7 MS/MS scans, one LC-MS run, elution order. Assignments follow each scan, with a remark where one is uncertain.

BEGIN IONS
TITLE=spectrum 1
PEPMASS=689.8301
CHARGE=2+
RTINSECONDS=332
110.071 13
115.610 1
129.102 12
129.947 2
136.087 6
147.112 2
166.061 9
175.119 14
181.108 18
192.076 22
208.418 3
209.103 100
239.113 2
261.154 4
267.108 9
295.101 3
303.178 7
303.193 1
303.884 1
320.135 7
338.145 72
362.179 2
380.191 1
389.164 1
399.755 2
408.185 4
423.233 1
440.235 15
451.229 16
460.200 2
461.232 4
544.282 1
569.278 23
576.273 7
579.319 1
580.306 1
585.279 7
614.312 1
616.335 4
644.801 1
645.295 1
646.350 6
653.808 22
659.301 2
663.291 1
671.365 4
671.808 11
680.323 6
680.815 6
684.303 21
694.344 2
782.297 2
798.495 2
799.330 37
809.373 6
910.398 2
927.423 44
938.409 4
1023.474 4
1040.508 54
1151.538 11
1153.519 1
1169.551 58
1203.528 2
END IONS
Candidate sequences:
1. AHELKDDEHQR picked at isotope +1 (confidence 99%)
Explained intensity: 84%; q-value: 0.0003
Labelled peaks: 175.12 y1 | 303.18 y2 | 440.24 y3 | 569.28 y4 | 684.30 y5 | 799.33 y6 | 927.42 y7 | 1040.51 y8 | 1169.55 y9 | 585.28 y9++ | 653.81 y10++ | 209.10 b2 | 338.15 b3 | 451.23 b4 | 579.32 b5 | 694.34 b6 | 809.37 b7 | 938.41 b8 | 1203.53 b10 | 782.30 y6-NH3 | 910.40 y7-NH3 | 1023.47 y8-NH3 | 1151.54 y9-H2O | 576.27 y9-H2O++ | 644.80 y10-H2O++ | 645.30 y10-NH3++ | 320.14 b3-H2O | 181.11 a2 | 423.23 a4 | 680.32 precursor-H2O++ | 680.82 precursor-NH3++ | 239.11 internal HE-CO | 267.11 internal HE | 362.18 internal HEL-H2O | 380.19 internal HEL | 110.07 H immonium

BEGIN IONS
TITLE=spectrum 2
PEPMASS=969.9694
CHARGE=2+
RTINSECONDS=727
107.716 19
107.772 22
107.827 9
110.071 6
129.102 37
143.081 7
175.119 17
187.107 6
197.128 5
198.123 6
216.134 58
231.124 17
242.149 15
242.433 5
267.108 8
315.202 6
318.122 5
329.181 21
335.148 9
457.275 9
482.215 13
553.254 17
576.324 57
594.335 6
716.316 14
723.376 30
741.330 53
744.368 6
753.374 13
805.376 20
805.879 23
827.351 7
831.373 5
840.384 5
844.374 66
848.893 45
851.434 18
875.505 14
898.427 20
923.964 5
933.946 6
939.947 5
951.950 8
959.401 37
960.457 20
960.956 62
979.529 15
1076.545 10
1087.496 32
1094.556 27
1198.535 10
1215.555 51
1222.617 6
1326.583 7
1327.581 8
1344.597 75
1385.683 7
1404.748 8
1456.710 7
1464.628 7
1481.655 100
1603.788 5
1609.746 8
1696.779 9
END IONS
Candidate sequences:
1. AAVSKHEQKDQYAFC[Carbamidomethyl]R picked at isotope +1 (confidence 99%)
Explained intensity: 86%; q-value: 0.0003
Labelled peaks: 175.12 y1 | 335.15 y2 | 482.22 y3 | 553.25 y4 | 716.32 y5 | 844.37 y6 | 959.40 y7 | 1087.50 y8 | 1215.56 y9 | 1344.60 y10 | 1481.66 y11 | 741.33 y11++ | 1609.75 y12 | 805.38 y12++ | 1696.78 y13 | 848.89 y13++ | 898.43 y14++ | 933.95 y15++ | 143.08 b2 | 242.15 b3 | 329.18 b4 | 457.28 b5 | 594.34 b6 | 723.38 b7 | 851.43 b8 | 979.53 b9 | 1094.56 b10 | 1222.62 b11 | 1385.68 b12 | 1456.71 b13 | 1603.79 b14 | 318.12 y2-NH3 | 827.35 y6-NH3 | 1198.54 y9-NH3 | 1326.58 y10-H2O | 1327.58 y10-NH3 | 1464.63 y11-NH3 | 840.38 y13-NH3++ | 576.32 b6-H2O | 1076.55 b10-H2O | 960.46 precursor-H2O++ | 960.96 precursor-NH3++ | 187.11 internal VS | 198.12 internal SK-H2O | 216.13 internal SK | 267.11 internal HE | 315.20 internal VSK | 110.07 H immonium | 805.88 y12++ isotope

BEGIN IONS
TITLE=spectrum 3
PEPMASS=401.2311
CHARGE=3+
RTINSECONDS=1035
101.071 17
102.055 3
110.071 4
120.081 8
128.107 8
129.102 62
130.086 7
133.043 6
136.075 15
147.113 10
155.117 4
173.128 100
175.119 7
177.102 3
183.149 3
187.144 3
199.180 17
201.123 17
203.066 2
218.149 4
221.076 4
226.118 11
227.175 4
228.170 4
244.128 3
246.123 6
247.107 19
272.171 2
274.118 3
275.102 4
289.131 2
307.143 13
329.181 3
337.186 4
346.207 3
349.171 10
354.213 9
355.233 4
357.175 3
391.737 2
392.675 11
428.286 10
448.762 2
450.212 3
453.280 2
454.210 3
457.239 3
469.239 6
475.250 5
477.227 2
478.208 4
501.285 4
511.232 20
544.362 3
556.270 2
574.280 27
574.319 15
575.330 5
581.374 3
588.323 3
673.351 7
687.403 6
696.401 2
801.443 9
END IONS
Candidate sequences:
1. TVTVKVPQKN[Deamidated]S (confidence 95%)
Explained intensity: 40%; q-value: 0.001
Labelled peaks: 221.08 y2 | 349.17 y3 | 477.23 y4 | 574.28 y5 | 673.35 y6 | 801.44 y7 | 501.29 y9++ | 201.12 b2 | 203.07 y2-H2O | 556.27 y5-H2O | 173.13 a2 | 354.21 internal PQK | 428.29 internal VTVK | 453.28 internal KVPQ | 469.24 internal PQKN[Deamidated] | 101.07 Q immonium

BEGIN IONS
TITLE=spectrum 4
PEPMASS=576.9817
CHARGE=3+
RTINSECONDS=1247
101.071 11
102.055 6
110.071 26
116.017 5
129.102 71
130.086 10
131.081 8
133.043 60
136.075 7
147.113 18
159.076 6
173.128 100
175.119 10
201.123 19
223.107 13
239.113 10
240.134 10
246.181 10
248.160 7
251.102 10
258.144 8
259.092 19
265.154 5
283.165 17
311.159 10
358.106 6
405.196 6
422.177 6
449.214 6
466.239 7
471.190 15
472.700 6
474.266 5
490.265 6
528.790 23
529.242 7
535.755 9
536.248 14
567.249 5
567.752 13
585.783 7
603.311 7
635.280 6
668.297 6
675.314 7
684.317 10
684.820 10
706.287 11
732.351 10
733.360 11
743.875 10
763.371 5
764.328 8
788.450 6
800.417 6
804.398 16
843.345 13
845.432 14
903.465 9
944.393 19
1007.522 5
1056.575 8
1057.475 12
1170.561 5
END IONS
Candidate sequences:
1. KLGDVNKQLEEAQQK picked at isotope +1 (confidence 90%)
Explained intensity: 22%; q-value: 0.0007
Labelled peaks: 147.11 y1 | 474.27 y4 | 603.31 y5 | 732.35 y6 | 845.43 y7 | 743.88 y13++ | 800.42 y14++ | 129.10 y1-H2O | 130.09 y1-NH3 | 258.14 y2-NH3 | 101.07 Q immonium | 102.06 E immonium | 733.36 y6 isotope

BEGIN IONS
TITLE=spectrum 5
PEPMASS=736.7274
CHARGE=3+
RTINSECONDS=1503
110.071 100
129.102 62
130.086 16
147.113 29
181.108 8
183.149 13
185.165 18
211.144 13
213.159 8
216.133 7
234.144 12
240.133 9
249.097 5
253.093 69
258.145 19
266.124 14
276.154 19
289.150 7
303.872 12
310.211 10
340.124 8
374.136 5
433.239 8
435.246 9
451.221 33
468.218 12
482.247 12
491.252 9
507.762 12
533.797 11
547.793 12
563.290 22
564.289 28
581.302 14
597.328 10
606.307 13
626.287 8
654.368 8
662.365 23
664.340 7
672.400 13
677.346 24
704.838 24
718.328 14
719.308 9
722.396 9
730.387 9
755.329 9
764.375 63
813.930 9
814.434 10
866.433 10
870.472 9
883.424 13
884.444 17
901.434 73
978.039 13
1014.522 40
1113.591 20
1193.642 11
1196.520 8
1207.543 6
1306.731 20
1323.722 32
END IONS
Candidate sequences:
1. HDSKITTTPIVLHSASSGVEK picked at isotope +1 (confidence 99%)
Explained intensity: 83%; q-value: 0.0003
Labelled peaks: 147.11 y1 | 276.15 y2 | 606.31 y6 | 677.35 y7 | 764.38 y8 | 901.43 y9 | 451.22 y9++ | 1014.52 y10 | 507.76 y10++ | 1113.59 y11 | 1323.72 y13 | 662.37 y13++ | 813.93 y16++ | 870.47 y17++ | 978.04 y19++ | 253.09 b2 | 340.12 b3 | 468.22 b4 | 581.30 b5 | 884.44 b8 | 491.25 b9++ | 547.79 b10++ | 1193.64 b11 | 597.33 b11++ | 1306.73 b12 | 722.40 b13++ | 129.10 y1-H2O | 130.09 y1-NH3 | 258.15 y2-H2O | 883.42 y9-H2O | 563.29 b5-H2O | 664.34 b6-H2O | 866.43 b8-H2O | 482.25 b9-H2O++ | 730.39 precursor-H2O+++ | 183.15 internal PI-CO | 185.17 internal IV-CO | 211.14 internal PI | 213.16 internal IV | 216.13 internal SK | 310.21 internal PIV | 110.07 H immonium | 564.29 b5-H2O isotope | 814.43 y16++ isotope

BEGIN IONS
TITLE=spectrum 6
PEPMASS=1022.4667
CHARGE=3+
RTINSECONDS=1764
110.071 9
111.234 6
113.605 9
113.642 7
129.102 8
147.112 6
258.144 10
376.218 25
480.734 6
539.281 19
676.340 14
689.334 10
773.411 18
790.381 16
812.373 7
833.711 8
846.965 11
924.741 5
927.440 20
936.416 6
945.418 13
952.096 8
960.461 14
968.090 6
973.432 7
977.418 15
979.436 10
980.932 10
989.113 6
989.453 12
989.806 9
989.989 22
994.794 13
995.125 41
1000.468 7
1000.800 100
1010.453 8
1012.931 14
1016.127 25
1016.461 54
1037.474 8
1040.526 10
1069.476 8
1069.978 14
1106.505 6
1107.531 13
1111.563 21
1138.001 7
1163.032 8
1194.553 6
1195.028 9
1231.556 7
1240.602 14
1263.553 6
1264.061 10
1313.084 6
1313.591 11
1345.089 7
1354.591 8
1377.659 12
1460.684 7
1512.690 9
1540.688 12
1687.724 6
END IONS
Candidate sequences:
1. SRW[Trp->Kynurenin]QEGNVFSC[Carbamidomethyl]SVM[Oxidation]HEALHNHYTQK (confidence 75%)
Labelled peaks: 147.11 y1 | 376.22 y3 | 539.28 y4 | 676.34 y5 | 790.38 y6 | 927.44 y7 | 1040.53 y8 | 1111.56 y9 | 1240.60 y10 | 1377.66 y11 | 689.33 y11++ | 979.44 y16++ | 1069.98 b18++ | 1264.06 b21++ | 129.10 y1-H2O | 258.14 y2-NH3 | 1016.46 precursor-H2O+++ | 110.07 H immonium

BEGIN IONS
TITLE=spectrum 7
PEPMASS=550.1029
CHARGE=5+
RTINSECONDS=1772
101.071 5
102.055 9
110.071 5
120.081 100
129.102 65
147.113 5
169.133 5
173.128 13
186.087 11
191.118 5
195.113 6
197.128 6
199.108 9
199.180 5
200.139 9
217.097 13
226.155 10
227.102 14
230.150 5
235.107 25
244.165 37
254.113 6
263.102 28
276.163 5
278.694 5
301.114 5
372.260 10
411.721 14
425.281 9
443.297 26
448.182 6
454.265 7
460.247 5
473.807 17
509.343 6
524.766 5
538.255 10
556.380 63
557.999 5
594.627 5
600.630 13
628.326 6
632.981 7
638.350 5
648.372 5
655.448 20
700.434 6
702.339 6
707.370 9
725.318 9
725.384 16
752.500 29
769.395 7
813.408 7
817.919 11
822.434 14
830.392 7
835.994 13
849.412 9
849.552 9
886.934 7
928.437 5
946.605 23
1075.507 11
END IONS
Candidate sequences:
1. FN[Deamidated]GQATKTPEPSSPVKEPPPVLAKPK picked at isotope +1 (confidence 90%)
Explained intensity: 77%
Labelled peaks: 147.11 y1 | 244.17 y2 | 372.26 y3 | 443.30 y4 | 556.38 y5 | 278.69 y5++ | 655.45 y6 | 752.50 y7 | 849.55 y8 | 425.28 y8++ | 946.61 y9 | 473.81 y9++ | 700.43 y13++ | 835.99 y16++ | 263.10 b2 | 448.18 b4 | 849.41 b8 | 1075.51 b10 | 538.26 b10++ | 600.63 b17+++ | 632.98 b18+++ | 129.10 y1-H2O | 226.16 y2-H2O | 235.11 a2 | 169.13 internal PV-CO | 186.09 internal GQ | 195.11 internal PP | 197.13 internal PV | 199.11 internal TP | 200.14 internal AK | 227.10 internal PE | 230.15 internal TK | 301.11 internal N[Deamidated]GQ | 454.27 internal PVKE | 509.34 internal PVLAK | 648.37 internal PVKEPP | 101.07 Q immonium | 102.06 E immonium | 120.08 F immonium

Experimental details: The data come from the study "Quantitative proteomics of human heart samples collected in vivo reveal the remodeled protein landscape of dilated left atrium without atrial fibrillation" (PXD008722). Organism(s): Homo sapiens. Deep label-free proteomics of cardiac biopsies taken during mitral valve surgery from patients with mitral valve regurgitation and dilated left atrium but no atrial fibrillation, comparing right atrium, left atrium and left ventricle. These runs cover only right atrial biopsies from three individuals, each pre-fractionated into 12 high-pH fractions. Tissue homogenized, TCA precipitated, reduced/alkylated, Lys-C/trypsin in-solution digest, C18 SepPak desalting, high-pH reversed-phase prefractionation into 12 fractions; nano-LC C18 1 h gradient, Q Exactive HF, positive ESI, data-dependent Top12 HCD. Sample conditions: material: right atrium biopsy; clinical group: mitral valve regurgitation; fraction: 3. Protease used: trypsin. Ion dissociation was performed by HCD.